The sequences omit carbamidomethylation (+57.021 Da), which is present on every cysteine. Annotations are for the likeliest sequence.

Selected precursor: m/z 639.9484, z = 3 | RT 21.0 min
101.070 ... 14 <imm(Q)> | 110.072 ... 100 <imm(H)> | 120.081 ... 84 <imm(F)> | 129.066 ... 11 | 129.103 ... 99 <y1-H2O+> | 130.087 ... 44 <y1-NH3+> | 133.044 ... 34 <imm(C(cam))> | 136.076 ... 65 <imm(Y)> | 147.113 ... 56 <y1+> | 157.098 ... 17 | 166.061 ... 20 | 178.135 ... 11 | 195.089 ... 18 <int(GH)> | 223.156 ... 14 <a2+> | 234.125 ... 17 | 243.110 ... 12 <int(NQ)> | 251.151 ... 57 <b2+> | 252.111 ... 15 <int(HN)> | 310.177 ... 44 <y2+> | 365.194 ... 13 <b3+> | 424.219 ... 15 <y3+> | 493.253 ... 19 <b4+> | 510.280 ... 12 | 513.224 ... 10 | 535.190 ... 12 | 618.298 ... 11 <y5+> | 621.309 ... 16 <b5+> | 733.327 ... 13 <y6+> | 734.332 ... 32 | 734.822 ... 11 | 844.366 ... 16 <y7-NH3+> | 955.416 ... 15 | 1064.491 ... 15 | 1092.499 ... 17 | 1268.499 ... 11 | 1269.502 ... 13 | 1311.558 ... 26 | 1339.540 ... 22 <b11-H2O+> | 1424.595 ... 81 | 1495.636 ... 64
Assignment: LHNQQCFEQDGHNYK
Reliability: 0.99
Runners-up: none close
Modified residues: only the fixed ones; Elemental formula: C81H116N26O27S; Intensity explained: 66%; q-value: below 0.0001; Precursor neutral mass: 1916.823 Da; Residues the ladder does not order: L1-H2, C6-Q9, G11-H12

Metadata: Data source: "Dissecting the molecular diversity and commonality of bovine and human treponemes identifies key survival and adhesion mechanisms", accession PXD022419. Sample details: material: cell pellet. Proteins were subjected to digestion with trypsin. The mass spectrometer used for acquisition was Q Exactive.